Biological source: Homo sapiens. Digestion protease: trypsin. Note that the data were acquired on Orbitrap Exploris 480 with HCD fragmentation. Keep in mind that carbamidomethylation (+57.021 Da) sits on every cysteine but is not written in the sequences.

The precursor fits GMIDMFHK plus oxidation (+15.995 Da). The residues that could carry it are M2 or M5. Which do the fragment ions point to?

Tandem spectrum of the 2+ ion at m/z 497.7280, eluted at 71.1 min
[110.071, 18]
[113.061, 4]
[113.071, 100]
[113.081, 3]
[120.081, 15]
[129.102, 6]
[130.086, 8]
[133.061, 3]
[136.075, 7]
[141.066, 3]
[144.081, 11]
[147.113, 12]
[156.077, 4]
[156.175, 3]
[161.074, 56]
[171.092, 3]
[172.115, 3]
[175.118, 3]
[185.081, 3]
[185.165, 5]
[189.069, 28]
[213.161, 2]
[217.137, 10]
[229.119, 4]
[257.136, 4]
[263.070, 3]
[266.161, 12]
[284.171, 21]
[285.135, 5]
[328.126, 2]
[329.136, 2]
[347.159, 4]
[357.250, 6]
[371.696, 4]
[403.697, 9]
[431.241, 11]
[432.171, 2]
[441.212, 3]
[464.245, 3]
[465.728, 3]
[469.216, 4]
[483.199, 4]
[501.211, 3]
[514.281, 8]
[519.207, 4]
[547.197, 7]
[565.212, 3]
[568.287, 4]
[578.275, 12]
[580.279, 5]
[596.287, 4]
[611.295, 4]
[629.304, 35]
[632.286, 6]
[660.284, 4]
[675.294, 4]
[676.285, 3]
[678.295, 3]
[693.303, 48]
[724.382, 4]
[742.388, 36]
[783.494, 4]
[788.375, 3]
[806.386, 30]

Placement on M5 fits b2 at 189.069, y5 at 693.303 and y6 at 806.386; placement on M2 does not. The modification lies on M5, hence GMIDM(ox)FHK.

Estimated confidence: 0.99
Fragment assignments: 161.074 -> a2 | 693.303 -> y5 | 742.388 -> y6-CH4SO | 629.304 -> y5-CH4SO | 806.386 -> y6 | 189.069 -> b2 | 284.171 -> y2 | 110.071 -> immonium H | 120.081 -> immonium F | 266.161 -> y2-H2O | 147.113 -> y1 | 578.275 -> y4 | 431.241 -> y3 | 403.697 -> y6^2+ | 514.281 -> y4-CH4SO | 130.086 -> y1-NH3 | 547.197 -> internal DM(ox)FH | 129.102 -> y1-H2O | 285.135 -> internal FH | 229.119 -> internal ID | 675.294 -> y5-H2O | 371.696 -> y6-CH4SO^2+ | 469.216 -> y7^2+ | 347.159 -> y5^2+ | 788.375 -> y6-H2O | 465.728 -> p-CH4SO^2+ | 263.070 -> internal DM(ox) | 432.171 -> internal M(ox)FH